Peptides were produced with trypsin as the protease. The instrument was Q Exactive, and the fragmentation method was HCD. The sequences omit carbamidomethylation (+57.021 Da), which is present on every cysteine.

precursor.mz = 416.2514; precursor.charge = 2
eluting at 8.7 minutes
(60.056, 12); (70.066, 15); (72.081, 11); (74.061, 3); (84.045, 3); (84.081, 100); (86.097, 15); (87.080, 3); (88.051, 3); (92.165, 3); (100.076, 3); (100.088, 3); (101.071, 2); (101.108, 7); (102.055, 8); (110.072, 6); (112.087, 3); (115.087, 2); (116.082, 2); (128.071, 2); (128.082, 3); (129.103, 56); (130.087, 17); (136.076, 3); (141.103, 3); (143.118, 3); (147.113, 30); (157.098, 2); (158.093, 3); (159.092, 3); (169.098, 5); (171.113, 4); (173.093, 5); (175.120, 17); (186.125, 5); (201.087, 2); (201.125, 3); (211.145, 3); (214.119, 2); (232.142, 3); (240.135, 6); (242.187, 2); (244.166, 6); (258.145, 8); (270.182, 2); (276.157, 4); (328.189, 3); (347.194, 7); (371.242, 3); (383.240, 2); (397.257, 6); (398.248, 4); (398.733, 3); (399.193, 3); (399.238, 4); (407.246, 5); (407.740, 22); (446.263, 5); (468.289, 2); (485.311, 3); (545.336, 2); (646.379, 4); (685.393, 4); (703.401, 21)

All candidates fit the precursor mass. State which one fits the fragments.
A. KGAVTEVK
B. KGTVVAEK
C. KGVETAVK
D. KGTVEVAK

B.

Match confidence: confident, 99%
Peaks accounted for:
* 147.113 = y1
* 276.157 = y2
* 347.194 = y3
* 446.263 = y4
* 545.336 = y5
* 646.379 = y6
* 703.401 = y7
* 186.125 = b2
* 485.311 = b5
* 685.393 = b7
* 129.103 = y1-H2O
* 130.087 = y1-NH3
* 258.145 = y2-H2O
* 169.098 = b2-NH3
* 468.289 = b5-NH3
* 101.108 = a1
* 407.246 = precursor-H2O++
* 407.740 = precursor-NH3++
* 270.182 = internal VVA
* 72.081 = imm. V
* 74.061 = imm. T
* 84.045 = imm. E-H2O
* 84.081 = imm. K-NH3
* 102.055 = imm. E